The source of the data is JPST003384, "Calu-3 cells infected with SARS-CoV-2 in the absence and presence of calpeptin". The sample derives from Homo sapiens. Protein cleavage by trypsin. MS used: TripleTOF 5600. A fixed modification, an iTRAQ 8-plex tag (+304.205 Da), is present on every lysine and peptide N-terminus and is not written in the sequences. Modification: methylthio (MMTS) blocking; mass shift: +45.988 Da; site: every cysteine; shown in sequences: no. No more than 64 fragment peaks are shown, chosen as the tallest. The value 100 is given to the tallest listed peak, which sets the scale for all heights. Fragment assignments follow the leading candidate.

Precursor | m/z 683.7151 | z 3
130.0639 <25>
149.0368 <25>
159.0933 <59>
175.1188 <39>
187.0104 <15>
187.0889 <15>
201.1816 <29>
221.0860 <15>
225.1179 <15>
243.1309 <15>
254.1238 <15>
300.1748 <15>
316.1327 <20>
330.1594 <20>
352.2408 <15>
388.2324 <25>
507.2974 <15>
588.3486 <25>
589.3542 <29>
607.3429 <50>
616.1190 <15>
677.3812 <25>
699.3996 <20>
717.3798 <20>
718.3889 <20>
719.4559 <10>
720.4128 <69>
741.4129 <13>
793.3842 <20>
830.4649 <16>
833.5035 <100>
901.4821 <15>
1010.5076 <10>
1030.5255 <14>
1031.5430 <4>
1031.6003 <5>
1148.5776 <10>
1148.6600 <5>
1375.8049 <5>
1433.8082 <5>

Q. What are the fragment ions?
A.
imm. W 159.09
y1 175.12
y3 388.23
y5 588.35
b3 607.34
y6 717.38
b4 720.41
y7 830.46
b5 833.50

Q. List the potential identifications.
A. SSQLLWEALESLVNR, probability 99%

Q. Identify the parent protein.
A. Inverted formin-2 (INF2, Q27J81), residues 307 to 321.

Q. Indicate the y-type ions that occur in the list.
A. y1, y3, y5, y6 and y7.

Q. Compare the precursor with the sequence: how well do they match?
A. Calculation gives m/z 683.7142, hence an error of +1.2 ppm.

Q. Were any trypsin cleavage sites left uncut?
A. No.